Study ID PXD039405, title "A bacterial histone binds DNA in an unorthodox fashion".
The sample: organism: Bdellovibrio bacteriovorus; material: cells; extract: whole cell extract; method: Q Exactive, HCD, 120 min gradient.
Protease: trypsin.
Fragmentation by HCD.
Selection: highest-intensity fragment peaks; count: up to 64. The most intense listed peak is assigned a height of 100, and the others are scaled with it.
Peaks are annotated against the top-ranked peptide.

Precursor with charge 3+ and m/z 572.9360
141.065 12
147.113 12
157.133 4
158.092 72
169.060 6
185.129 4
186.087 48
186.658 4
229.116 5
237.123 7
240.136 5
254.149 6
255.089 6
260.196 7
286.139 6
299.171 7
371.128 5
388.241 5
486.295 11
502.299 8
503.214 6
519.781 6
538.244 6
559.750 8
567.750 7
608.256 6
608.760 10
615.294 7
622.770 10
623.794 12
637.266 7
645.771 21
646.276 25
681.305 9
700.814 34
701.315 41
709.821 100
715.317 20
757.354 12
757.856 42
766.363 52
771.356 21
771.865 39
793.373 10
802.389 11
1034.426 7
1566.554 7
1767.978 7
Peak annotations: y1+ 147.11, int(AI-CO) 157.13, a2+ 158.09, b2-NH3+ 169.06, int(AI) 185.13, b2+ 186.09, int(DI) 229.12, y2+ 260.20, int(IGD) 286.14, b3+ 299.17, y5+ 502.30, y11++ 623.79, y12++ 681.31, y13-H2O++ 700.81, y13-NH3++ 701.32, y13++ 709.82, y14-H2O++ 757.35, y14-NH3++ 757.86, y14++ 766.36, y15-NH3++ 793.37, y9+ 1034.43
Candidate: NAIGDIVSMFEANGLK with a calcium ion in place of two protons (+37.947 Da) (unlocalised)
Match confidence: 90%
Protein: Nucleoside diphosphate kinase (ndk, Q6MGU4) | Location: 18-33 | Precursor neutral mass: 1715.786 Da